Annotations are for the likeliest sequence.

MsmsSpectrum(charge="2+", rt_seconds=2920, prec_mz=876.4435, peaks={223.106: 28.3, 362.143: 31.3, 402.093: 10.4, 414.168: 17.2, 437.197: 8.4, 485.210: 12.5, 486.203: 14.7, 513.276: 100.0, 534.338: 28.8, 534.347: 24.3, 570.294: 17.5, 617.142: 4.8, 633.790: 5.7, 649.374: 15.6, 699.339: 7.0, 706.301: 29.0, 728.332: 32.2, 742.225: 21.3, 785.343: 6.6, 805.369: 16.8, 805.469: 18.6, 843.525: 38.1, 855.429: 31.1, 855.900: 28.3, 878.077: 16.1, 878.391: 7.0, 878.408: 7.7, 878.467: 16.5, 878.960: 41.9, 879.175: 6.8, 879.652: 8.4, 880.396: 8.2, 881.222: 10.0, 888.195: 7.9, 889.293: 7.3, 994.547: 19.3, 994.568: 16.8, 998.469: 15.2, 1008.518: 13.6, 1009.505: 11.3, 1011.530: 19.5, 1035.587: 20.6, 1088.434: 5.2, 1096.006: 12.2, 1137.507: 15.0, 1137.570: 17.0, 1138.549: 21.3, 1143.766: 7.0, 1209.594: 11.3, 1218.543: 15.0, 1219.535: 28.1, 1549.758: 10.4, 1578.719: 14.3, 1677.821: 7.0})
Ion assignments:
m/z 534.338: y4+
m/z 649.374: y5+ +D
m/z 805.469: y6+ +R
m/z 513.276: y8++ +GY
m/z 414.168: b3+ +SYY
m/z 485.210: b4+ +A
m/z 1218.543: b10+
m/z 1008.518: y8-NH3+
m/z 1137.570: y9-NH3+
m/z 223.106: a2+
Match: SYYAIEGYRDIVFR, 90%
Elemental formula: C82H118N20O23; Calculated mass: 1750.8679 Da; Share of listed intensity explained: 28%; Bond coverage: 6 of 13; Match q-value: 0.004; Source protein: DZANK-type domain-containing protein (NEF87_000704, A0ABY6HPD2); Taxon: Candidatus Lokiarchaeum

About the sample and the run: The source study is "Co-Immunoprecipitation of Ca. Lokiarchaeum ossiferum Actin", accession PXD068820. The origin of the sample is Candidatus Lokiarchaeum ossiferum. The sample: material: formaldehyde-crosslinked cell lysate; treatment: anti-Lokiactin antibody pull-down; extract: immunoprecipitation, on-bead digest. The proteins had been digested by trypsin. The mass spectrometer was timsTOF HT.